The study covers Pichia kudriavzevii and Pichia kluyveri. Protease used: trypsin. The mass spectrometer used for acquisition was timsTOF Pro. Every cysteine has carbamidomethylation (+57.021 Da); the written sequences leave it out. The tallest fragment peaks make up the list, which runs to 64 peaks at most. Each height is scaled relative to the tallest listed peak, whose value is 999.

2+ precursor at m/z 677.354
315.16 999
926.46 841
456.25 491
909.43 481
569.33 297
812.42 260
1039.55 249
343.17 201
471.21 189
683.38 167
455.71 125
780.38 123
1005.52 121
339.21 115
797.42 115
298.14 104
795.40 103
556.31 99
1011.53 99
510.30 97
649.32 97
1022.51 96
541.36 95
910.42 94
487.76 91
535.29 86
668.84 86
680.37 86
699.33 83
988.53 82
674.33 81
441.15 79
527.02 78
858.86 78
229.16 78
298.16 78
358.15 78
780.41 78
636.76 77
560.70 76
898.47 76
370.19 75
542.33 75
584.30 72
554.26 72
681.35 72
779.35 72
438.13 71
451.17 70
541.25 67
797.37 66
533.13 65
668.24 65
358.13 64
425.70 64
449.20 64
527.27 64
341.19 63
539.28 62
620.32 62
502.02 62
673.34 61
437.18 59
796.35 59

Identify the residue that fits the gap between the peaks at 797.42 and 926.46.
The residue matching the gap of 129.04 is glutamate (E), residue mass 129.04.

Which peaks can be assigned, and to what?
315.16: y3; 898.47: y8; 1011.53: y9; 343.17: b3; 456.25: b4; 569.33: b5; 683.38: b6; 797.42: b7; 926.46: b8; 1039.55: b9; 298.14: y3-NH3; 539.28: y5-H2O; 780.38: b7-NH3; 909.43: b8-NH3; 1022.51: b9-NH3; 668.84: precursor-NH3^2

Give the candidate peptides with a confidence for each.
1. NIDIINNEIPQA (prob. 99%)

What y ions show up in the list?
y3, y8 and y9.